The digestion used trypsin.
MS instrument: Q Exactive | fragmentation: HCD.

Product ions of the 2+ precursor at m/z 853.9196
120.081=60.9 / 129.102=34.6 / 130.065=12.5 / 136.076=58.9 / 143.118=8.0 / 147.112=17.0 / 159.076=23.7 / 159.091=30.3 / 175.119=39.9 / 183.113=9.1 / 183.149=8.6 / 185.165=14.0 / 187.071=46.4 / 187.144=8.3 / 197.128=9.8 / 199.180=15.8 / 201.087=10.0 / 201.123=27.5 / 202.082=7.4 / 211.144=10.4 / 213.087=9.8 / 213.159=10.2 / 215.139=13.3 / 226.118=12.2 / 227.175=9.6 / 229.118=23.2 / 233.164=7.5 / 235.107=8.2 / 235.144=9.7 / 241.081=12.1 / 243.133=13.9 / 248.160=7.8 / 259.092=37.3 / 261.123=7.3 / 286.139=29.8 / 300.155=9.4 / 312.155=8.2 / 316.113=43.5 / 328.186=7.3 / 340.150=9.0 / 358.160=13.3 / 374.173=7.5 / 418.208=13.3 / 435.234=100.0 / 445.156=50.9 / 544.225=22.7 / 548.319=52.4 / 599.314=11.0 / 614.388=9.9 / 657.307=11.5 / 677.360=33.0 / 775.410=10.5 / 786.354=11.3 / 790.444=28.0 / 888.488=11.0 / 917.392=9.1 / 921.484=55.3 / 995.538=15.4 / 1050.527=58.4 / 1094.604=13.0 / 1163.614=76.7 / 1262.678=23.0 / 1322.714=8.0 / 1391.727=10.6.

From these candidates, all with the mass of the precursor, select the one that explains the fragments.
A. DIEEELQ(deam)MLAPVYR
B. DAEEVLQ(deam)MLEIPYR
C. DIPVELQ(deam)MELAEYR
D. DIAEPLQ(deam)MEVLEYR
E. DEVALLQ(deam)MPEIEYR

B

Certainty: near certain, 99%
Fragment ions:
175.119 → y1 +R
435.234 → y3 +PY
548.319 → y4 +I
677.360 → y5 +E
790.444 → y6 +L
921.484 → y7 +M
1050.527 → y8 +Q(deam)
1163.614 → y9 +L
1262.678 → y10 +V
1391.727 → y11 +E
187.071 → b2 +DA
316.113 → b3 +E
445.156 → b4 +E
544.225 → b5 +V
657.307 → b6 +L
786.354 → b7 +Q(deam)
917.392 → b8 +M
418.208 → y3-NH3
159.076 → a2
183.149 → internal-IP-CO
185.165 → internal-VL-CO
201.087 → internal-AE
201.123 → internal-EV-CO
211.144 → internal-IP
213.159 → internal-VL
215.139 → internal-LQ(deam)-CO
229.118 → internal-EV
241.081 → internal-EE-H2O
243.133 → internal-LQ(deam)
259.092 → internal-EE
261.123 → internal-PY
340.150 → internal-EEV-H2O
358.160 → internal-EEV
374.173 → internal-LQ(deam)M
136.076 → Y immonium